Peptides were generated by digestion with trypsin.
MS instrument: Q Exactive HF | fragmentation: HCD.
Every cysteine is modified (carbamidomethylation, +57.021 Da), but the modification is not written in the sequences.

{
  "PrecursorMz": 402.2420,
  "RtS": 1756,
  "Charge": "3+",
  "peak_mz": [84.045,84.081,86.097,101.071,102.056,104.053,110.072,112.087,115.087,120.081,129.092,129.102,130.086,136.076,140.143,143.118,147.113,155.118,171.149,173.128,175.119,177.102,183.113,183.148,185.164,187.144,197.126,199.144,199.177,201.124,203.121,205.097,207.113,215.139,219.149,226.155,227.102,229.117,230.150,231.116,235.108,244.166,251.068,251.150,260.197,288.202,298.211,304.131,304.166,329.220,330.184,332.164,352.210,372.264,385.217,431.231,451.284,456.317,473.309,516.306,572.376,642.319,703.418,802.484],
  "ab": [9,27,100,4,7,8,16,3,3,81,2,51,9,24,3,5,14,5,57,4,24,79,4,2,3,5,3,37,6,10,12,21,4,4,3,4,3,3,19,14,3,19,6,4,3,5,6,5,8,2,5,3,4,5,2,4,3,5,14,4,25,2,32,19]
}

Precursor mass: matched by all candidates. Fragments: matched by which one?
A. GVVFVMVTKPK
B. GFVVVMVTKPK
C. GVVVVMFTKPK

B

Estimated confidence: 0.99
Labelled peaks: imm K-NH3 84.081; imm M 104.053; imm F 120.081; y1-H2O 129.102; y1-NH3 130.086; y1 147.113; a2 177.102; b2 205.097; y2-H2O 226.155; y2 244.166; internal VVV 298.211; b3 304.166; internal VTK 329.220; internal VVM 330.184; internal MVT 332.164; y6++ 352.210; y3 372.264; internal VMVT 431.231; y8++ 451.284; y4 473.309; y5 572.376; y6 703.418; y7 802.484